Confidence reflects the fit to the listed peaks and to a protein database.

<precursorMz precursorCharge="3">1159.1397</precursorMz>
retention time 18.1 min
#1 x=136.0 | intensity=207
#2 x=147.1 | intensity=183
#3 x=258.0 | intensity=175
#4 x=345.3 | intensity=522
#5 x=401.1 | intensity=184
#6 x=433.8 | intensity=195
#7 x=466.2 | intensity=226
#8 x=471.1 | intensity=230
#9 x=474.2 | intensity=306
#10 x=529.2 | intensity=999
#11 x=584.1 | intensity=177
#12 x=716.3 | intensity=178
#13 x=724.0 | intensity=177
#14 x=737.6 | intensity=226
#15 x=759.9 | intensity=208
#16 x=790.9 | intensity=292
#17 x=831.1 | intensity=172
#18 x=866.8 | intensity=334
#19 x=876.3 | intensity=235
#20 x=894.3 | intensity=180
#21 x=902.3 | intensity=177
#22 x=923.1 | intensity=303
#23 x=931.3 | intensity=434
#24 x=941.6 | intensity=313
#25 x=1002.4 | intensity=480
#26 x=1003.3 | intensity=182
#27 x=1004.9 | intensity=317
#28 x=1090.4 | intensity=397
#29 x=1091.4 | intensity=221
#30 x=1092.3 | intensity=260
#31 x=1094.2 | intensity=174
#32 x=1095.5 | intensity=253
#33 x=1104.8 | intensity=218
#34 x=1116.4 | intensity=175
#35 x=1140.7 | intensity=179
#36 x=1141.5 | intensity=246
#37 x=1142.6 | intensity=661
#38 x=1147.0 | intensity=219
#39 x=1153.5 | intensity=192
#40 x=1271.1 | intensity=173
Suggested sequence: IQNDEDPEDEGEEDGDGDGSGAELANNSSPSPTK
Certainty: about even
Precursor neutral mass: 3474.397 Da
Marked peaks: {"y1": 147.1, "y3": 345.3, "y9++": 466.2, "b4": 471.1, "y5": 529.2, "b16++ or y19-NH3++": 894.3, "y19++": 902.3, "b17++": 923.1, "y9": 931.3, "y10": 1002.4, "y10 isotope": 1003.3, "b22++": 1116.4}

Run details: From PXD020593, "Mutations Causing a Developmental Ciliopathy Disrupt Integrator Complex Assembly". Species listed for the study: Drosophila melanogaster and Homo sapiens. Sample details: strain: S2. The sample was digested using trypsin. The spectra were recorded on Orbitrap Fusion. Expect fragment mass errors of up to 0.5 m/z.